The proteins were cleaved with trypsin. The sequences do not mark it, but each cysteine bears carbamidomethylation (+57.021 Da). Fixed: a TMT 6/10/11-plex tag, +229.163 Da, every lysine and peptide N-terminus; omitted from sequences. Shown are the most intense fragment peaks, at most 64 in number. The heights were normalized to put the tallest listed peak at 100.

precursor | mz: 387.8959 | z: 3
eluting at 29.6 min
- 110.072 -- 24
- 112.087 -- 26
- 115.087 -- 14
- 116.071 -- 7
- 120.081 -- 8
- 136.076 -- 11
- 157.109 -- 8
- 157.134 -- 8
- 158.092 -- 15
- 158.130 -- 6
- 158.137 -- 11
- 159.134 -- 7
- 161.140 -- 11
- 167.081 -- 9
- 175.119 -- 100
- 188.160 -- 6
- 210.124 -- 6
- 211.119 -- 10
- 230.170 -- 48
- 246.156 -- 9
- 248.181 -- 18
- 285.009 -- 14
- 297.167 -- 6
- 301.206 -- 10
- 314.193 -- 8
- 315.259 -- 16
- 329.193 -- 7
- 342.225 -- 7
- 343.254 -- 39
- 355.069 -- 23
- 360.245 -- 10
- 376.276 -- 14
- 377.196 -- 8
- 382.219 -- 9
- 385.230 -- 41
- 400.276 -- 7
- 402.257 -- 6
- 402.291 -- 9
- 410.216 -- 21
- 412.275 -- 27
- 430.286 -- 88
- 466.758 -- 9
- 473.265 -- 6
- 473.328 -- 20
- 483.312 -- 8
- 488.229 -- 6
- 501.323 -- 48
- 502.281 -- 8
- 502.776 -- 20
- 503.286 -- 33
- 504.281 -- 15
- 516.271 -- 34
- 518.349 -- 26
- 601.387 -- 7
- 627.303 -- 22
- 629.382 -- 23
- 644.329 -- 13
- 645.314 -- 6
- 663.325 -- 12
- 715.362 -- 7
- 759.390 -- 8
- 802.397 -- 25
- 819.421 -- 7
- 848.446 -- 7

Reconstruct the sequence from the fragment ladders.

Precursor neutral mass is 1160.666 Da (m/z 387.8959, charge state 3+).

y fragments, read from the C-terminus, starting with one water and one proton (19.018):
y1 175.119: +156.101 = R
y3 402.257: +227.138 = a gap that fits A + R, or L/I + N, or Q + V (order open)
y? 819.421: +417.164 = a gap of unknown composition
MH+ - last y ion: 342.25 = L/I with the terminal +229.16

Reading the b ions from the N-terminus, with a proton (1.007) as the start:
b1 343.254: +342.247 = L/I with the terminal +229.16
b2 430.286: +87.032 = S
b3 501.323: +71.037 = A
b4 629.382: +128.059 = Q

The complement of y 402.257 lies 131.04 from b 629.382: M

What the steps support is LSAQM(227.138 Da)R; they leave the rest open. Any L could be I.

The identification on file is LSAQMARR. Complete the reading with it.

- AR: calculated 227.138, observed 227.138
The whole peptide comes to 1160.665 Da, against 1160.666 measured.

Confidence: 99%
Fragment ions: 175.119 y1 +R; 402.257 y3 +AR; 819.421 y7; 410.216 y7²⁺; 343.254 b1 +L; 430.286 b2 +S; 501.323 b3 +A; 629.382 b4 +Q; 157.109 y1-H2O; 158.092 y1-NH3; 314.193 y2-NH3; 385.230 y3-NH3; 516.271 y4-NH3; 644.329 y5-NH3; 715.362 y6-NH3; 802.397 y7-NH3; 412.275 b2-H2O; 483.312 b3-H2O; 315.259 a1; 402.291 a2; 473.328 a3; 601.387 a4; 382.219 p-NH3³⁺; 112.087 R-NH3 immonium; 230.170 cleaved tag